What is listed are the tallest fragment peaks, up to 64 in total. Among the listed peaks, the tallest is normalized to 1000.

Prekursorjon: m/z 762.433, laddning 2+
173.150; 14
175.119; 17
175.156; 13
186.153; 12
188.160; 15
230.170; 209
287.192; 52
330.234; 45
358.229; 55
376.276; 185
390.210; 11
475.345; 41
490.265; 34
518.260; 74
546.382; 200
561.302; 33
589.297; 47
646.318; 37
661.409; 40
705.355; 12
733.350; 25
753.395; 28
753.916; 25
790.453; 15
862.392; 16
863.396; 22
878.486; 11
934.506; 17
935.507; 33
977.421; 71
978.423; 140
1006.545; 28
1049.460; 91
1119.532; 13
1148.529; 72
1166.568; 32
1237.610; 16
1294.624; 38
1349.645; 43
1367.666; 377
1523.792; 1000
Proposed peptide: (tmt)-SK(tmt)FSPENTR
Reliability: 0.90
Modified residues: a TMT 6/10/11-plex tag on the N-terminus and a TMT 6/10/11-plex tag on K2 | Molecular formula: C61[13C]8H112N16[15N]2O20 | Calculated monoisotopic mass: 1522.8509 Da | Measured neutral mass: 1522.851 Da | Stretches of unproven order: S1-E6, N7-T8
Fragment assignments: y1 = 175.119, whole tag = 230.170, y3 = 390.210, parent-NH3²⁺ = 753.916

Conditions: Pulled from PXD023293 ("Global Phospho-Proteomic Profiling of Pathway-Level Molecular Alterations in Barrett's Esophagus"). Material from Homo sapiens was analysed. Experimental condition: material: esophageal biopsy; multiplexed: Barrett's esophagus, paired adjacent normal and non-Barrett's control biopsies. Digestion of the proteins employed trypsin. Note that the instrument was Q Exactive HF-X. Fragment peaks have been charge-reduced to 1+ wherever their charge could be determined.